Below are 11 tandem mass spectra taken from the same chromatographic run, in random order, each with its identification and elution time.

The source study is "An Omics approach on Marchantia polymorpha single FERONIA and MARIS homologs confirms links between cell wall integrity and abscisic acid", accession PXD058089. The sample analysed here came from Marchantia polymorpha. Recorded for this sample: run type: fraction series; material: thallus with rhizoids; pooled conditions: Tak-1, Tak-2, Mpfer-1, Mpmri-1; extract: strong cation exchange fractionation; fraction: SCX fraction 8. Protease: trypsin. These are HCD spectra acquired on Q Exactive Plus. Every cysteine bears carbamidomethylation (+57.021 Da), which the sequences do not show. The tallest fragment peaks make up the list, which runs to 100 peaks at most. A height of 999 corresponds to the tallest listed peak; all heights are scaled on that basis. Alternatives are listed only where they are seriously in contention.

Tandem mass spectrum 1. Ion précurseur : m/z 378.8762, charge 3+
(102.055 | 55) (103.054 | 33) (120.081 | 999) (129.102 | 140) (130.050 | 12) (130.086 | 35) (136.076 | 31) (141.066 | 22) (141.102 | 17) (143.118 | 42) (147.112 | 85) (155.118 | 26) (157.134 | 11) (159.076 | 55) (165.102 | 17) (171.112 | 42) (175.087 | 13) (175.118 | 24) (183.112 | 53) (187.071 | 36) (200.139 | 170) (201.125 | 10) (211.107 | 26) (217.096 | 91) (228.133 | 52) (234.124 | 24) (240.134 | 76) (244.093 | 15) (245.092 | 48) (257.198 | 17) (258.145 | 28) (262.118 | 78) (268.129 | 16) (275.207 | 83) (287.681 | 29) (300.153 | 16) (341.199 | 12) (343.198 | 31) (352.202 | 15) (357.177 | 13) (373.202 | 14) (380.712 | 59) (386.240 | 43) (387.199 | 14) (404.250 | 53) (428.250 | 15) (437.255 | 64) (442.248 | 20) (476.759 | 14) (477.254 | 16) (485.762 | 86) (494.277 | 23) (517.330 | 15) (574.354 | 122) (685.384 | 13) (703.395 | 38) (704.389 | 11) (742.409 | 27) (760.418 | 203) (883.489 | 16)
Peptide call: FNLGEGIEKK (99%)
Peak annotations: 102.055 = imm. E | 120.081 = imm. F | 129.102 = y1-H2O | 130.086 = y1-NH3 | 143.118 = internal LG-CO | 147.112 = y1 | 159.076 = internal GE-CO | 171.112 = internal LG | 187.071 = internal GE | 200.139 = internal NL-CO | 228.133 = internal NL | 234.124 = a2 | 240.134 = internal EK-H2O | 244.093 = internal GEG | 245.092 = b2-NH3 | 257.198 = y2-H2O | 258.145 = internal EK | 262.118 = b2 | 275.207 = y2 | 287.681 = y5++ | 300.153 = internal LGE | 343.198 = y6-H2O++ | 352.202 = y6++ | 357.177 = internal LGEG | 373.202 = precursor-NH3+++ | 380.712 = y7++ | 386.240 = y3-H2O | 404.250 = y3 | 428.250 = y8-H2O++ | 437.255 = y8++ | 494.277 = y9++ | 517.330 = y4 | 574.354 = y5 | 685.384 = y6-H2O | 703.395 = y6 | 742.409 = y7-H2O | 760.418 = y7
RT: 47.3 min

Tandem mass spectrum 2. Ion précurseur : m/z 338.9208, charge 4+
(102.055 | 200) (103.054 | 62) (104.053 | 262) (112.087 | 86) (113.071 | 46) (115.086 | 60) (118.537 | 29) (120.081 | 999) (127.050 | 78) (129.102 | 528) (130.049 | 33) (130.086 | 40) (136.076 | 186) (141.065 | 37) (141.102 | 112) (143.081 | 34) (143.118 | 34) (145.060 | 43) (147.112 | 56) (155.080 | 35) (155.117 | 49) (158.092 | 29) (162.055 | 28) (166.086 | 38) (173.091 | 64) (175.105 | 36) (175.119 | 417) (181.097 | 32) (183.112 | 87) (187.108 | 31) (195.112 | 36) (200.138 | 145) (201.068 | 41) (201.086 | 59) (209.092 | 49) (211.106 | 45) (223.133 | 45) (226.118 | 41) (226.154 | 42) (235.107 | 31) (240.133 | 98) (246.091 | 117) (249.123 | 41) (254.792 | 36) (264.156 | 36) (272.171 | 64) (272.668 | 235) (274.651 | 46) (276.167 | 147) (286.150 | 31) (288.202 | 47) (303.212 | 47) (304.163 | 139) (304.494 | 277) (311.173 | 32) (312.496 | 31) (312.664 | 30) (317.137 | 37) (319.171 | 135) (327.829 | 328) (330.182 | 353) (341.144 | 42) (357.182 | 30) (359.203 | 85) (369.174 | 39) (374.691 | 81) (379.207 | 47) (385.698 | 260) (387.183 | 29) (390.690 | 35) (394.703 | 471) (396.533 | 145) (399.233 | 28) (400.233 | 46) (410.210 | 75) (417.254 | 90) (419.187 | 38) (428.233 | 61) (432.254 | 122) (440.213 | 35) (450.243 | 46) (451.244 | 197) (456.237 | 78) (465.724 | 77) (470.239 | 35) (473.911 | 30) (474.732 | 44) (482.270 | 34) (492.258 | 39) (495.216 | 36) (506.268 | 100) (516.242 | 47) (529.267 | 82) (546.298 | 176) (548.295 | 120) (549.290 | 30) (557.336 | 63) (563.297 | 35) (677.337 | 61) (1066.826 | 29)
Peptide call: FEKEAAEMNKR (99%)
Peak annotations: 102.055 = imm. E | 104.053 = imm. M | 112.087 = imm. R-NH3 | 120.081 = imm. F | 158.092 = y1-NH3 | 175.119 = y1 | 249.123 = a2 | 274.651 = y4++ | 303.212 = y2 | 369.174 = internal EKE-H2O | 374.691 = y6++ | 387.183 = internal EKE | 400.233 = y3-NH3 | 410.210 = y7++ | 417.254 = y3 | 465.724 = y8-H2O++ | 474.732 = y8++ | 516.242 = b4-H2O | 548.295 = y4 | 677.337 = y5
RT: 17.0 min

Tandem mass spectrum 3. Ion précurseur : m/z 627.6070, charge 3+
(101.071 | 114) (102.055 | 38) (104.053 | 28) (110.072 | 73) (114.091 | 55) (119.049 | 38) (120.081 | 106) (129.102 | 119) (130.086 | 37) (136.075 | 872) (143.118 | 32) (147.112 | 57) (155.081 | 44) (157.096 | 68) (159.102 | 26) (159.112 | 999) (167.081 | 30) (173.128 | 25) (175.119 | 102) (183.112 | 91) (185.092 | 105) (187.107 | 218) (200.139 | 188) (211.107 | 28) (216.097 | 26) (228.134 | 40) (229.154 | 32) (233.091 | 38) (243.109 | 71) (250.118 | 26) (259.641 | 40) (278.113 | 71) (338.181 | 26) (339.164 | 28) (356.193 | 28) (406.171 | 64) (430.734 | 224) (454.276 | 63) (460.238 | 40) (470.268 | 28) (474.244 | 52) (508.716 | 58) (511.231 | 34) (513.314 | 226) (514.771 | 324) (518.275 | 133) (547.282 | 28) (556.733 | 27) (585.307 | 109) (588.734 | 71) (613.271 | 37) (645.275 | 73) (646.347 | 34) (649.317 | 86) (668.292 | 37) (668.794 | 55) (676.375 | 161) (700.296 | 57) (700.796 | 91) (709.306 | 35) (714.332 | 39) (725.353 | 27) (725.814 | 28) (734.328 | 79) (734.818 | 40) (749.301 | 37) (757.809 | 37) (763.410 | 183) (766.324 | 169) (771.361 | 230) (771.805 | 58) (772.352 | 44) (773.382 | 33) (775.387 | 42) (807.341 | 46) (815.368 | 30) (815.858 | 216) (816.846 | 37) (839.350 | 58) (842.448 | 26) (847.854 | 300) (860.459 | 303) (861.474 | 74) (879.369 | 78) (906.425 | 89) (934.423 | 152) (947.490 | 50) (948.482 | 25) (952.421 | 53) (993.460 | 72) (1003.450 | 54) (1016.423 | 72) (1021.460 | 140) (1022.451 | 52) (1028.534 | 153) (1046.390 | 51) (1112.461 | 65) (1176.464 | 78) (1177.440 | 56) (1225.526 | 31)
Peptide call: SVYNQLCHDDMPM(ox)VR (99%)
Peak annotations: 101.071 = imm. Q | 104.053 = imm. M | 110.072 = imm. H | 136.075 = imm. Y | 159.112 = a2 | 175.119 = y1 | 187.107 = b2 | 259.641 = y4++ | 356.193 = internal NQL | 406.171 = internal YNQ | 454.276 = y4-CH4SO | 508.716 = y8++ | 518.275 = y4 | 556.733 = y9-CH4SO++ | 588.734 = y9++ | 613.271 = y10-CH4SO++ | 645.275 = y10++ | 649.317 = y5 | 700.296 = y11-H2O++ | 700.796 = y11-NH3++ | 709.306 = y11++ | 734.328 = y12-CH4SO++ | 757.809 = y12-NH3++ | 766.324 = y12++ | 815.368 = y7-CH4SO | 815.858 = y13-CH4SO++ | 839.350 = y13-NH3++ | 847.854 = y13++ | 879.369 = y7 | 1016.423 = y8 | 1112.461 = y9-CH4SO | 1176.464 = y9
RT: 62.7 min

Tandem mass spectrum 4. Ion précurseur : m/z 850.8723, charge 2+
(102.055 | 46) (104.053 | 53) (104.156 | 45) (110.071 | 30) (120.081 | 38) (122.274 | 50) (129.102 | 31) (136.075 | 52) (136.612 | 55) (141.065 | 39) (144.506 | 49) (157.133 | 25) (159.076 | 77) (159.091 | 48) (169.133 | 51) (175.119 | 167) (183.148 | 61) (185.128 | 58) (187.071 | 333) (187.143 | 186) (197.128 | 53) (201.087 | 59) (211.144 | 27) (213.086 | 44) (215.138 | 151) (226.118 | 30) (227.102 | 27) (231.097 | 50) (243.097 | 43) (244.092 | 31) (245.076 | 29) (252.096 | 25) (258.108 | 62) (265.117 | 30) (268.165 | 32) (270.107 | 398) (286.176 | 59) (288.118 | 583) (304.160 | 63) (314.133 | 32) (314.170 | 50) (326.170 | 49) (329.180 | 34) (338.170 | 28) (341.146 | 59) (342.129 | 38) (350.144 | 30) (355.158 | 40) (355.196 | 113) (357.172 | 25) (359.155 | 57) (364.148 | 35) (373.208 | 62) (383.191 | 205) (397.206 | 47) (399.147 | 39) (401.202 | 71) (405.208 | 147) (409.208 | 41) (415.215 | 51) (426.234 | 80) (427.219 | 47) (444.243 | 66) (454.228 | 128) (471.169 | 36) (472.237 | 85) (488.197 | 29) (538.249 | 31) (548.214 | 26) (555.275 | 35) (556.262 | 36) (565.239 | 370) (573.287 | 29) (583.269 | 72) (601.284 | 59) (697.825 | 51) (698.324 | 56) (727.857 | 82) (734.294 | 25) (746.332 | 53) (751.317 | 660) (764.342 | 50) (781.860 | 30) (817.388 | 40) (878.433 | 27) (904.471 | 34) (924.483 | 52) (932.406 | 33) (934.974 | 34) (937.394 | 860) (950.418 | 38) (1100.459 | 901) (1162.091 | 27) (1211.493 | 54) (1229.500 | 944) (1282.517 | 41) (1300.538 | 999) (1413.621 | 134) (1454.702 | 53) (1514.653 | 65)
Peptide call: GETLAEYWWCTER (99%)
Peak annotations: 102.055 = imm. E | 136.075 = imm. Y | 157.133 = internal LA-CO | 159.076 = a2 | 159.091 = imm. W | 175.119 = y1 | 185.128 = internal LA | 187.071 = b2 | 187.143 = internal TL-CO | 197.128 = internal TL-H2O | 201.087 = internal AE | 213.086 = internal ET-H2O | 215.138 = internal TL | 231.097 = internal ET | 268.165 = internal TLA-H2O | 270.107 = b3-H2O | 286.176 = internal TLA | 288.118 = b3 | 304.160 = y2 | 314.170 = internal LAE | 364.148 = internal AEY | 373.208 = a4 | 383.191 = b4-H2O | 401.202 = b4 | 405.208 = y3 | 415.215 = internal ETLA | 444.243 = a5 | 454.228 = b5-H2O | 472.237 = b5 | 548.214 = y4-NH3 | 565.239 = y4 | 573.287 = a6 | 583.269 = b6-H2O | 601.284 = b6 | 734.294 = y5-NH3 | 746.332 = b7-H2O | 751.317 = y5 | 764.342 = b7 | 932.406 = b8-H2O | 937.394 = y6 | 950.418 = b8 | 1100.459 = y7 | 1211.493 = y8-H2O | 1229.500 = y8 | 1282.517 = y9-H2O | 1300.538 = y9 | 1413.621 = y10
RT: 85.0 min

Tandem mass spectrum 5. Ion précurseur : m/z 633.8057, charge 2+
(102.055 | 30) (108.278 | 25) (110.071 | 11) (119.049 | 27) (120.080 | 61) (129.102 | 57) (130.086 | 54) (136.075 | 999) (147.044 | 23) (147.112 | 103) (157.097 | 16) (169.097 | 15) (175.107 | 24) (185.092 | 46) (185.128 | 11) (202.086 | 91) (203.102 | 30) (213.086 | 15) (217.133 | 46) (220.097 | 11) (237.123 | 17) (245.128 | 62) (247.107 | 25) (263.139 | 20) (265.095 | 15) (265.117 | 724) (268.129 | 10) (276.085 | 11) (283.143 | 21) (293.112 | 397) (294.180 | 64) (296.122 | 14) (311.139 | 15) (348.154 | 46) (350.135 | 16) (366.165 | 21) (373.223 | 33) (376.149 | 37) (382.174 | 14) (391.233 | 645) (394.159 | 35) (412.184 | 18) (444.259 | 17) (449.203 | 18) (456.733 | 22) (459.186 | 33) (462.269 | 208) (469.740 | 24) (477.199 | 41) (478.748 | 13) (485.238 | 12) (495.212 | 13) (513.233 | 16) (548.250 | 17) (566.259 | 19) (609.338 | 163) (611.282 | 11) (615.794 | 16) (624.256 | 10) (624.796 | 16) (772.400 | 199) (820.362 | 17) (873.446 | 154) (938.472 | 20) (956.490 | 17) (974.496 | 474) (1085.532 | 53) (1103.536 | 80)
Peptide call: YETTYFAPFK (99%)
Peak annotations: 102.055 = imm. E | 120.080 = imm. F | 129.102 = y1-H2O | 130.086 = y1-NH3 | 136.075 = imm. Y | 147.112 = y1 | 169.097 = internal AP | 175.107 = internal TT-CO | 185.092 = internal TT-H2O | 203.102 = internal TT | 217.133 = internal PF-CO | 245.128 = internal PF | 265.117 = a2 | 283.143 = internal YF-CO | 293.112 = b2 | 294.180 = y2 | 311.139 = internal YF | 366.165 = a3 | 373.223 = y3-H2O | 376.149 = b3-H2O | 382.174 = internal YFA | 391.233 = y3 | 394.159 = b3 | 412.184 = internal TYF | 444.259 = y4-H2O | 462.269 = y4 | 477.199 = b4-H2O | 478.748 = y8-H2O++ | 495.212 = b4 | 513.233 = internal TTYF | 609.338 = y5 | 624.796 = precursor-H2O++ | 772.400 = y6 | 873.446 = y7 | 956.490 = y8-H2O | 974.496 = y8 | 1085.532 = y9-H2O | 1103.536 = y9
RT: 76.9 min

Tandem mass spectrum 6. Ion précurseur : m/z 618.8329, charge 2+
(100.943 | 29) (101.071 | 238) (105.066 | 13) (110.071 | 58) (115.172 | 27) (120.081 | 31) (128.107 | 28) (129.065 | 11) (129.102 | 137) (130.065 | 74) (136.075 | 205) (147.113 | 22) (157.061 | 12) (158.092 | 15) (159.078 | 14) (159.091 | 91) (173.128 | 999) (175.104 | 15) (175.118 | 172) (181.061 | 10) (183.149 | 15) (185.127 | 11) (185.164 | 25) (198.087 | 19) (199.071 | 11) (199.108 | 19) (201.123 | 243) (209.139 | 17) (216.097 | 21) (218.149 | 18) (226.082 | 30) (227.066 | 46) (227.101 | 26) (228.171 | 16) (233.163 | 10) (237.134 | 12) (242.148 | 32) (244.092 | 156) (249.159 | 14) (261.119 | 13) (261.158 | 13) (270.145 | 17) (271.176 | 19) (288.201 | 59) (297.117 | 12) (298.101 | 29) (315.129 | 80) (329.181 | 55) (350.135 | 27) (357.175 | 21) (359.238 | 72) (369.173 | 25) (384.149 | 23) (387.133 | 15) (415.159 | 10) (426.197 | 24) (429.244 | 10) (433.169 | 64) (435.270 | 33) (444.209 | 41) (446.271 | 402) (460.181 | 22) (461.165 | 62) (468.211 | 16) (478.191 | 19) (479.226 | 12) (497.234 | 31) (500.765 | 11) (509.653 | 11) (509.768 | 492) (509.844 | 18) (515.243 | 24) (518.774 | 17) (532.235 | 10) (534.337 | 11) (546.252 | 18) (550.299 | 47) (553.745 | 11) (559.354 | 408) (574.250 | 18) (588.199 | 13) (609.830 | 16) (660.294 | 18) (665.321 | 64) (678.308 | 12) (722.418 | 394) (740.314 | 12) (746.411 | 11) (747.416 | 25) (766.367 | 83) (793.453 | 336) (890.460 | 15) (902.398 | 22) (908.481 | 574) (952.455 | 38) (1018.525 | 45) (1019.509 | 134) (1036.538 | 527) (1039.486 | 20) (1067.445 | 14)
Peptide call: SIQDAYISAIR (99%)
Peak annotations: 101.071 = imm. Q | 136.075 = imm. Y | 158.092 = y1-NH3 | 173.128 = a2 | 175.118 = y1 | 185.127 = internal AI | 201.123 = b2 | 216.097 = internal QD-CO | 242.148 = internal IQ | 244.092 = internal QD | 271.176 = y2-NH3 | 288.201 = y2 | 315.129 = internal QDA | 329.181 = b3 | 350.135 = internal DAY | 357.175 = internal IQD | 359.238 = y3 | 426.197 = b4-H2O | 429.244 = y4-NH3 | 444.209 = b4 | 446.271 = y4 | 478.191 = internal QDAY | 497.234 = b5-H2O | 509.768 = y9-H2O++ | 515.243 = b5 | 518.774 = y9++ | 559.354 = y5 | 609.830 = precursor-H2O++ | 660.294 = b6-H2O | 678.308 = b6 | 722.418 = y6 | 793.453 = y7 | 908.481 = y8 | 1018.525 = y9-H2O | 1019.509 = y9-NH3 | 1036.538 = y9
Probably co-isolated: KVPECNSSWTDDFIR (3+), giving 228.171 = b2 | 435.270 = y3 | 550.299 = y4 | 665.321 = y5 | 766.367 = y6 | 902.398 = b8 | 952.455 = y7 | 1039.486 = y8
RT: 73.0 min

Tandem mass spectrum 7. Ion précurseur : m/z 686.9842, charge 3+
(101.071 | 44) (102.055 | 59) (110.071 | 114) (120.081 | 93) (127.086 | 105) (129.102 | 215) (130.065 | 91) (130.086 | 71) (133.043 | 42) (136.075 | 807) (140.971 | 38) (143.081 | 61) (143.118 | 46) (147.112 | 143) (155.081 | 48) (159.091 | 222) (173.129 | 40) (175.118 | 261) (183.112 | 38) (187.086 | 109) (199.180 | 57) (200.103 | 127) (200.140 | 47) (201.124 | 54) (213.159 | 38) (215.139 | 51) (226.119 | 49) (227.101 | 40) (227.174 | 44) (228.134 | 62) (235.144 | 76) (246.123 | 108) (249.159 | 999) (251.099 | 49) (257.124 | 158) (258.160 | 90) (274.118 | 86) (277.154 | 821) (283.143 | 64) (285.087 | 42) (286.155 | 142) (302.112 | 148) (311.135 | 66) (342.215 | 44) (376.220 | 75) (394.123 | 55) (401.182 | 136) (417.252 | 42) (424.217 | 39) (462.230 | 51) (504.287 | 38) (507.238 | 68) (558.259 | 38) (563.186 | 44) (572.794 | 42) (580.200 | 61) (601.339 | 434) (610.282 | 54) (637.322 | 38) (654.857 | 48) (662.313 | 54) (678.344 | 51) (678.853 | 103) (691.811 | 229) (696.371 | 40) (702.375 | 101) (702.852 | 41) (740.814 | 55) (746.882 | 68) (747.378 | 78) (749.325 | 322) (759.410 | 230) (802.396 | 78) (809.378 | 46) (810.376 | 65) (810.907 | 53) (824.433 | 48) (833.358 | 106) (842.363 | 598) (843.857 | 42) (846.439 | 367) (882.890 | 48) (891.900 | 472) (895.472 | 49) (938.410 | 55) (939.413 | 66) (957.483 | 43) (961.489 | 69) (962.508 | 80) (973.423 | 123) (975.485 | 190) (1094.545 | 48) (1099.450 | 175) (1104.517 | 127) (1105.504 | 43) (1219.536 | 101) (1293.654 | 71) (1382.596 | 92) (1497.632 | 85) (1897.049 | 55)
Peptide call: IYVWDYDEESGTPSNKR (99%)
Peak annotations: 102.055 = imm. E | 136.075 = imm. Y | 159.091 = imm. W | 175.118 = y1 | 249.159 = a2 | 258.160 = internal VW-CO | 274.118 = internal WD-CO | 277.154 = b2 | 286.155 = internal VW | 302.112 = internal WD | 376.220 = b3 | 394.123 = internal DYD | 401.182 = internal VWD | 417.252 = y3 | 504.287 = y4 | 580.200 = internal WDYD | 601.339 = y5 | 610.282 = y11++ | 691.811 = y12++ | 740.814 = y13-NH3++ | 749.325 = y13++ | 759.410 = y7 | 833.358 = y14-H2O++ | 842.363 = y14++ | 846.439 = y8 | 882.890 = y15-H2O++ | 891.900 = y15++ | 957.483 = y9-H2O | 973.423 = y16++ | 975.485 = y9 | 1104.517 = y10 | 1219.536 = y11 | 1382.596 = y12 | 1497.632 = y13
Probably co-isolated: AANLAQAQAQAQAQAHALER (3+), giving 143.081 = b2 | 257.124 = b3 | 824.433 = y7 | 895.472 = y8 | 1293.654 = y12
RT: 67.1 min

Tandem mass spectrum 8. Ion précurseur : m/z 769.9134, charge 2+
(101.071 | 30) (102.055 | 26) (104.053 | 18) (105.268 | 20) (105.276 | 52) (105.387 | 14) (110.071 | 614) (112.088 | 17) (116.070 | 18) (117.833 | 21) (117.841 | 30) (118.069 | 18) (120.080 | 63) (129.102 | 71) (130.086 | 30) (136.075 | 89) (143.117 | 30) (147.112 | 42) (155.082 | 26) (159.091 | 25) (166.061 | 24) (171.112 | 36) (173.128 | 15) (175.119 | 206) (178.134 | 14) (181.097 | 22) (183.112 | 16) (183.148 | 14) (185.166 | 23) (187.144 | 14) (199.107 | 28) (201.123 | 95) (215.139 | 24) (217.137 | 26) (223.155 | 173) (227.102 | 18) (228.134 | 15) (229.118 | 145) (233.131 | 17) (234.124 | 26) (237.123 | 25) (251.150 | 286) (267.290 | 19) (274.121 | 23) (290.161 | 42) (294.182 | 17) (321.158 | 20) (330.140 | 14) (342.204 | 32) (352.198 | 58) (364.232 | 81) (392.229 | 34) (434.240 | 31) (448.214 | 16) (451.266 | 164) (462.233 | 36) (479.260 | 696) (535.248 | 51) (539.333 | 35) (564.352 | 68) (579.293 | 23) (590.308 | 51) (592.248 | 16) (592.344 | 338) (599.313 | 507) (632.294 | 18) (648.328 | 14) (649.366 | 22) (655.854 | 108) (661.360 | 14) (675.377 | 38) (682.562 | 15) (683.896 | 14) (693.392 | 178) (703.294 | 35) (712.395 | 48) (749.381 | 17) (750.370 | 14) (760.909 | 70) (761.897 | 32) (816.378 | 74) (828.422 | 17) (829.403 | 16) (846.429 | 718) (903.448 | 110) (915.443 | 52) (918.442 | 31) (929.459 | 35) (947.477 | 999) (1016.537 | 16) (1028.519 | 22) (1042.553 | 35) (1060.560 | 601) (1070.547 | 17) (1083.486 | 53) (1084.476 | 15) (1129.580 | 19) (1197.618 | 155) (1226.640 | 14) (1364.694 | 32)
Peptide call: DLLHITPTISTGDR (99%)
Peak annotations: 110.071 = imm. H | 112.088 = imm. R-NH3 | 171.112 = internal TP-CO | 175.119 = y1 | 181.097 = internal TP-H2O | 187.144 = internal IT-CO | 199.107 = internal TP | 201.123 = a2 | 215.139 = internal IT | 223.155 = internal LH-CO | 229.118 = b2 | 251.150 = internal LH | 330.140 = y3-NH3 | 342.204 = b3 | 352.198 = internal HIT | 364.232 = internal LLH | 448.214 = y4 | 451.266 = a4 | 479.260 = b4 | 535.248 = y5 | 564.352 = a5 | 590.308 = y11-H2O++ | 592.344 = b5 | 599.313 = y11++ | 648.328 = y6 | 655.854 = y12++ | 675.377 = b6-H2O | 693.392 = b6 | 712.395 = y13++ | 749.381 = y7 | 760.909 = precursor-H2O++ | 828.422 = y8-H2O | 829.403 = y8-NH3 | 846.429 = y8 | 929.459 = y9-H2O | 947.477 = y9 | 1042.553 = y10-H2O | 1060.560 = y10 | 1197.618 = y11 | 1364.694 = b13
RT: 77.1 min

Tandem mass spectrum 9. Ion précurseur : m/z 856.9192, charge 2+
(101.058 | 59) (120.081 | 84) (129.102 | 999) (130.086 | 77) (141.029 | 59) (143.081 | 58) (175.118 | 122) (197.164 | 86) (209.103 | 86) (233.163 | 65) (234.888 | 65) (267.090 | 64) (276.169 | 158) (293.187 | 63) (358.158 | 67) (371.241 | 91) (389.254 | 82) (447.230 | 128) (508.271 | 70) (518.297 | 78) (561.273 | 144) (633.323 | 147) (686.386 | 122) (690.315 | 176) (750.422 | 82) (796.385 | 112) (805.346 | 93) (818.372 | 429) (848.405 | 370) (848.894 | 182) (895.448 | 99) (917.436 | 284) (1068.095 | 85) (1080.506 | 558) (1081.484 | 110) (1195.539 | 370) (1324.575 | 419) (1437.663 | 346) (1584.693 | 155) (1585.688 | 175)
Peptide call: KFLEDYVQENSGQR (99%)
Peak annotations: 120.081 = imm. F | 175.118 = y1 | 276.169 = b2 | 358.158 = internal LED | 371.241 = b3-H2O | 389.254 = b3 | 447.230 = y4 | 518.297 = b4 | 561.273 = y5 | 633.323 = b5 | 690.315 = y6 | 796.385 = b6 | 818.372 = y7 | 848.405 = precursor-NH3++ | 895.448 = b7 | 917.436 = y8 | 1080.506 = y9 | 1195.539 = y10 | 1324.575 = y11 | 1437.663 = y12
RT: 57.3 min

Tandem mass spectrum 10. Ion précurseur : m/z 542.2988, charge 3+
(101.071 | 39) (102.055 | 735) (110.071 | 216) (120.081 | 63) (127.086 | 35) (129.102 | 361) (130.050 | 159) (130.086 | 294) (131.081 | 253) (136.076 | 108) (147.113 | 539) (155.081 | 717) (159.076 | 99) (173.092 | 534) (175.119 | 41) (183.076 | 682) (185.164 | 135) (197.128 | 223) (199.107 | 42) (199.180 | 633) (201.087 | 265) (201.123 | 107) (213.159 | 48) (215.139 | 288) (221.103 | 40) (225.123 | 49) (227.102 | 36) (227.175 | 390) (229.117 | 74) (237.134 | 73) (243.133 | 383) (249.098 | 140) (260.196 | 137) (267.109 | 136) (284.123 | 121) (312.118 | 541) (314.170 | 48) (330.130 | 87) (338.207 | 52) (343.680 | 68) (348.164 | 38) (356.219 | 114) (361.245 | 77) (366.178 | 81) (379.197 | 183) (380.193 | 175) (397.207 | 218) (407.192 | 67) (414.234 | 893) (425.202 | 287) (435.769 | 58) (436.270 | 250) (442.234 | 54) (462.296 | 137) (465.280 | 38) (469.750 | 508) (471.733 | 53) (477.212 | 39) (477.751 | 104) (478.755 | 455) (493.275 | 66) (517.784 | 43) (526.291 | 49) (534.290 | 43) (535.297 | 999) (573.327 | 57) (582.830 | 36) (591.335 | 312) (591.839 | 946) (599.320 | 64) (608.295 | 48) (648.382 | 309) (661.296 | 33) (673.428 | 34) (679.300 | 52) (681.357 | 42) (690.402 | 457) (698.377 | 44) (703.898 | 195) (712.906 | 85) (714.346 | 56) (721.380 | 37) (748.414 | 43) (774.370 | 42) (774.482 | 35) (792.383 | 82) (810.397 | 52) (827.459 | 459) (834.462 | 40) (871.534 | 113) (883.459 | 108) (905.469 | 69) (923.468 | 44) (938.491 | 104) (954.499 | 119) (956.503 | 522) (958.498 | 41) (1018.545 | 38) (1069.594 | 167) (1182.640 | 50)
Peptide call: EAELLIEHVETTLK (99%)
Peak annotations: 102.055 = a1 | 110.071 = imm. H | 129.102 = y1-H2O | 130.086 = y1-NH3 | 147.113 = y1 | 173.092 = a2 | 183.076 = b2-H2O | 197.128 = internal TL-H2O | 199.180 = internal LL-CO | 201.087 = b2 | 201.123 = internal VE-CO | 215.139 = internal TL | 225.123 = internal EL-H2O | 227.175 = internal LL | 229.117 = internal VE | 237.134 = internal HV | 243.133 = internal EL | 249.098 = internal EH-H2O | 260.196 = y2 | 267.109 = internal EH | 312.118 = b3-H2O | 314.170 = internal AEL | 330.130 = b3 | 338.207 = internal ELL-H2O | 348.164 = internal EHV-H2O | 356.219 = internal ELL | 361.245 = y3 | 366.178 = internal EHV | 380.193 = internal IEH | 414.234 = y7++ | 425.202 = b4-H2O | 462.296 = y4 | 469.750 = y8-H2O++ | 478.755 = y8++ | 493.275 = internal LIEH | 517.784 = b9++ | 526.291 = y9-H2O++ | 535.297 = y9++ | 573.327 = y5-H2O | 582.830 = y10-H2O++ | 591.335 = y5 | 591.839 = y10++ | 648.382 = y11++ | 690.402 = y6 | 703.898 = y12-H2O++ | 712.906 = y12++ | 748.414 = y13++ | 827.459 = y7 | 938.491 = y8-H2O | 956.503 = y8 | 1069.594 = y9
RT: 80.6 min

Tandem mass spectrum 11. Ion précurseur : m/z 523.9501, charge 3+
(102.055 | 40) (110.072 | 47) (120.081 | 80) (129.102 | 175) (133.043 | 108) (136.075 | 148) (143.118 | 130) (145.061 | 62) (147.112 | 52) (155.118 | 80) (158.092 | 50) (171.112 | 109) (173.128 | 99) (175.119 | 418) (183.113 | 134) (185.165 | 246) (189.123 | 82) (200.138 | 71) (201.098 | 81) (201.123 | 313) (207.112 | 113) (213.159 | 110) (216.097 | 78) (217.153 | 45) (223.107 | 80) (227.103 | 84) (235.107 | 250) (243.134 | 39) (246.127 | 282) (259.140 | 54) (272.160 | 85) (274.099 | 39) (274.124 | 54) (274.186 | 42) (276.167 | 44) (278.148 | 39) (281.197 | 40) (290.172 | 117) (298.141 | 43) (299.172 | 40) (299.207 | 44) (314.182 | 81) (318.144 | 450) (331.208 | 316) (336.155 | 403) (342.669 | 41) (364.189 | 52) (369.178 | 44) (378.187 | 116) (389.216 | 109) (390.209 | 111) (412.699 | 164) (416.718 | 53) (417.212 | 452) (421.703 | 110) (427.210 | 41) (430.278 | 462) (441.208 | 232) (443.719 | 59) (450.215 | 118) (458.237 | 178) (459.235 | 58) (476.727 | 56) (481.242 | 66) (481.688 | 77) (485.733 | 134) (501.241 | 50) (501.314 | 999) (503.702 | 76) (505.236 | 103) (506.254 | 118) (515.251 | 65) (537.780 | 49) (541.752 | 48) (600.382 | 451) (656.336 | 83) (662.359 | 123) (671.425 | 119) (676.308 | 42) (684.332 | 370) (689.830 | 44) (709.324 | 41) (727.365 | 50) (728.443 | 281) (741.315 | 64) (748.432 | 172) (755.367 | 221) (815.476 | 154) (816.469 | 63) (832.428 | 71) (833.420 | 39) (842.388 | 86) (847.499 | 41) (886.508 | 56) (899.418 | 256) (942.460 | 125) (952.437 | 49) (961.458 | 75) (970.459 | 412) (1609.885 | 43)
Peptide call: ARETPEASGAVAVGVR (99%)
Peak annotations: 102.055 = imm. E | 143.118 = internal AV-CO | 145.061 = internal SG | 158.092 = y1-NH3 | 171.112 = internal AV | 175.119 = y1 | 216.097 = internal ASG | 227.103 = internal PE | 274.186 = y2 | 278.148 = b5++ | 298.141 = internal PEA | 299.172 = internal GAVA | 314.182 = y3-NH3 | 331.208 = y3 | 342.669 = b6++ | 369.178 = b7-H2O++ | 378.187 = b7++ | 412.699 = b8-H2O++ | 421.703 = b8++ | 430.278 = y4 | 441.208 = b4-NH3 | 450.215 = b9++ | 458.237 = b4 | 476.727 = b10-H2O++ | 485.733 = b10++ | 501.314 = y5 | 600.382 = y6 | 656.336 = a6 | 671.425 = y7 | 684.332 = b6 | 728.443 = y8 | 755.367 = b7 | 815.476 = y9 | 886.508 = y10 | 899.418 = b9 | 942.460 = a10 | 970.459 = b10
RT: 39.9 min